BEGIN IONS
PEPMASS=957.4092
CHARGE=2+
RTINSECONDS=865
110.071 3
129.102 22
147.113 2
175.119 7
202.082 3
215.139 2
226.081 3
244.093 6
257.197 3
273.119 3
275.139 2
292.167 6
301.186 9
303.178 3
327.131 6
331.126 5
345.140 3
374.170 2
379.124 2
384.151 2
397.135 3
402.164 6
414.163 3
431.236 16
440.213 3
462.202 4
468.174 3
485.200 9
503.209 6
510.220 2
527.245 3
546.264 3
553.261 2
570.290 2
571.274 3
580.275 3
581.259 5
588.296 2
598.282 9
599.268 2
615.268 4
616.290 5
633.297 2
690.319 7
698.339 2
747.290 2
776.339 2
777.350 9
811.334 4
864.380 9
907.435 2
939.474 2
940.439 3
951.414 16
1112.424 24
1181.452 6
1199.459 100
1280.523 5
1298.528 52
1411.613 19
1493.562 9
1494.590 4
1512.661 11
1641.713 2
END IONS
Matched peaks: no ion series assigned
Candidates: none found

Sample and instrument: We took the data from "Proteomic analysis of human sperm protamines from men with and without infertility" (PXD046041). Origin (species): Homo sapiens. Experimental condition: material: sperm; extract: acid-extracted protamines, gel bands of protamine 1 and 2. The proteins were cleaved with trypsin. Data acquired on Orbitrap Fusion Lumos.